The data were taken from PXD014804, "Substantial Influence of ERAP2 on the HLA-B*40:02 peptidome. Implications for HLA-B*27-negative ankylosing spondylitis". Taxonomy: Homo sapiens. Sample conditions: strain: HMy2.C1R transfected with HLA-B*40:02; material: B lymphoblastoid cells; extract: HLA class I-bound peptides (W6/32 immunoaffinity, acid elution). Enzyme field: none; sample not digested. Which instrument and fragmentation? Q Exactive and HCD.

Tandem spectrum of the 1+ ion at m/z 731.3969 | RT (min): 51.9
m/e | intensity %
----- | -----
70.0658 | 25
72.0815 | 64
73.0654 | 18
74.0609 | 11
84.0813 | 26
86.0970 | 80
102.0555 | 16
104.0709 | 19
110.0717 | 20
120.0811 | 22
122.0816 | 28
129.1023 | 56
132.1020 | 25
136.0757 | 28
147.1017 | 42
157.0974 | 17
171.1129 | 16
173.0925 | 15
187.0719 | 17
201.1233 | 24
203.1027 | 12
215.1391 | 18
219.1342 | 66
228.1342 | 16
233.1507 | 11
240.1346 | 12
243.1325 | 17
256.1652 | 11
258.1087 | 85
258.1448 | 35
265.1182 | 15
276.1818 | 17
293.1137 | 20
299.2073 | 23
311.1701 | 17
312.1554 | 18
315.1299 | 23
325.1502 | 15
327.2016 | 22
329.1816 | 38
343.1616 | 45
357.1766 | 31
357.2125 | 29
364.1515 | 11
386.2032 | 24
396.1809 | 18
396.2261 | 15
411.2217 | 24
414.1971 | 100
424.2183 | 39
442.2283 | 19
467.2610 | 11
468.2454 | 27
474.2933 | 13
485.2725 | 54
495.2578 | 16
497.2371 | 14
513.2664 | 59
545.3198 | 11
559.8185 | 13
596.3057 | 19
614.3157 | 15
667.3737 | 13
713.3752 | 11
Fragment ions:
219.1342 → y2+ +TV
474.2933 → y5+ +VGV
187.0719 → b2+ +AD
258.1087 → b3+ +A
357.1766 → b4+ +V
414.1971 → b5+ +G
513.2664 → b6+ +V
614.3157 → b7+ +T
201.1233 → y2-H2O+
357.2125 → y4-H2O+
495.2578 → b6-H2O+
596.3057 → b7-H2O+
329.1816 → a4+
386.2032 → a5+
485.2725 → a6+
713.3752 → precursor-H2O+
228.1342 → internal-AVG
240.1346 → internal-GVT-H2O
256.1652 → internal-VGV
258.1448 → internal-GVT
327.2016 → internal-AVGV
343.1616 → internal-DAVG
72.0815 → imm. V
74.0609 → imm. T
Best match: ADAVGVTV
Estimated probability: 99%
Close rivals: -
PTMs: none | Share of listed intensity explained: 48% | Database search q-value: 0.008